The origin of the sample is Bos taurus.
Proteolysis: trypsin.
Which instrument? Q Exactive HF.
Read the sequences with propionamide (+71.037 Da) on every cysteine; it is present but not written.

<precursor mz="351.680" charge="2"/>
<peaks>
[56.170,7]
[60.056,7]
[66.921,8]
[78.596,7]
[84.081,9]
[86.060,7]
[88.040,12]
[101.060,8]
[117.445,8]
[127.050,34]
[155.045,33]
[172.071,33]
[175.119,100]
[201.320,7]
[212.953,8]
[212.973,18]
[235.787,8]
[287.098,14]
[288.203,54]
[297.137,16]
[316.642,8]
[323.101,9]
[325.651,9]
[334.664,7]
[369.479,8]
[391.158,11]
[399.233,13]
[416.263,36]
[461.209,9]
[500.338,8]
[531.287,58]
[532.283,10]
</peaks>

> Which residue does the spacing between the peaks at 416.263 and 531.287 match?
gap=115.024; residue=aspartate (D); residue mass=115.027

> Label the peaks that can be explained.
m/z 88.040: imm. D
m/z 155.045: b2-NH3
m/z 172.071: b2
m/z 175.119: y1
m/z 287.098: b3
m/z 288.203: y2
m/z 399.233: y4-NH3
m/z 416.263: y4
m/z 531.287: y5

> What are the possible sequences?
GNDGALR, 0.90

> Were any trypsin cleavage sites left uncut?
The peptide contains none.

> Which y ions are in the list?
y1, y2, y4 and y5.